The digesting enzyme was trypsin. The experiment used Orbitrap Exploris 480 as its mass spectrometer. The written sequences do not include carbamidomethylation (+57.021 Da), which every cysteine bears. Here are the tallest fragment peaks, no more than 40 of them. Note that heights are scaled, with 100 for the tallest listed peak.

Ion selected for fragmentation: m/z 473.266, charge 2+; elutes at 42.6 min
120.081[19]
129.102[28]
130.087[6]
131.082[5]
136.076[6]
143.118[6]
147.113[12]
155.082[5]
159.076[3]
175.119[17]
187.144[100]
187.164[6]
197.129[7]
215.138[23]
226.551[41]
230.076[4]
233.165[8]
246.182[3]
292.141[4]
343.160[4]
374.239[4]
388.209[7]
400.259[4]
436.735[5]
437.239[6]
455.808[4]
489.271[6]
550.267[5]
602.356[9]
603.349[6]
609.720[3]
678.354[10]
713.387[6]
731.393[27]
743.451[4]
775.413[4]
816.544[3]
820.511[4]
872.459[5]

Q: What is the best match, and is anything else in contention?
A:
* TLEIDNLK	99%

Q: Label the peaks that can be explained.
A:
a2: 187.144
y1-H2O: 129.102
y6: 731.393
b2: 215.138
y1: 147.113
y5: 602.356
b2-H2O: 197.129
y1-NH3: 130.087
y6-H2O: 713.387
y4: 489.271
internal-DN: 230.076
internal-IDN: 343.160
y3: 374.239

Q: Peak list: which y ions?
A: y1, y3, y4, y5 and y6.

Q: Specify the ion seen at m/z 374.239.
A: The ion observed at m/z 374.239 is y3. It represents the last 3 residues (NLK), charge 1+.

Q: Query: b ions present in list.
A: b2.